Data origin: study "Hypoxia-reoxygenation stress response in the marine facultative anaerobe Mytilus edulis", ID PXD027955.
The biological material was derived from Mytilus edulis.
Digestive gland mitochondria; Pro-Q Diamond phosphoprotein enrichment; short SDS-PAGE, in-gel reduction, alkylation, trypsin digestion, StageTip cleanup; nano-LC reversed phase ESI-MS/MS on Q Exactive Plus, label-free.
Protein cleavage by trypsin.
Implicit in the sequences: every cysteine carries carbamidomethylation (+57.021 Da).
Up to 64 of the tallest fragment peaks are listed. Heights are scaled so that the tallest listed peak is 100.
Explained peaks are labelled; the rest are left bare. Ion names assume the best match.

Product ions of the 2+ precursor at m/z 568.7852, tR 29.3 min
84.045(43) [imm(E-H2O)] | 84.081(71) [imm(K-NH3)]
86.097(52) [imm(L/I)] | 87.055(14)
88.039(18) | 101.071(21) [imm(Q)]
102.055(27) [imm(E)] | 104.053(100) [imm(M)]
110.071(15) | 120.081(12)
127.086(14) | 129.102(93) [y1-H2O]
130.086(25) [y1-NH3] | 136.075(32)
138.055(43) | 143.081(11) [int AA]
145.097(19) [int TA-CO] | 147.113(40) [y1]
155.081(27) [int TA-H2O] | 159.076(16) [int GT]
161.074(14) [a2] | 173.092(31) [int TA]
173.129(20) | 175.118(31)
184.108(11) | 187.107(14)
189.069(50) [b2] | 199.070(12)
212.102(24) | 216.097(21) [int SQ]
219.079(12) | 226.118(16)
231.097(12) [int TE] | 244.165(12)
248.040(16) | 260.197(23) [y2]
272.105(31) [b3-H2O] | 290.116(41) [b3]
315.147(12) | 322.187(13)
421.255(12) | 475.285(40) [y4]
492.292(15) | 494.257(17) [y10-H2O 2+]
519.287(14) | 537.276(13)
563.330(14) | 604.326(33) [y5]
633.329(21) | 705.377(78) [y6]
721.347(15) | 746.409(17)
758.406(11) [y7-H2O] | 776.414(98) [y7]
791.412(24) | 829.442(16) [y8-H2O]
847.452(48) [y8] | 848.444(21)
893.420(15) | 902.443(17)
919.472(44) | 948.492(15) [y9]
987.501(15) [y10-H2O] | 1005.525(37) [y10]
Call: MGTAATESQLK
Match probability: 0.99
Monoisotopic mass: 1135.5543 Da
Precursor mass error: +1.3 ppm
Explained intensity: 67%
Bond coverage: 9 of 10
Organism: Mytilus edulis
Looks chimeric with: AM(ox)QNNAAVFR, 2+, precursor 569.28. Ions: y1 175.118, b2 219.079, y2 322.187, y3 421.255, y4 492.292, y5 563.330, y7 791.412, y8 919.472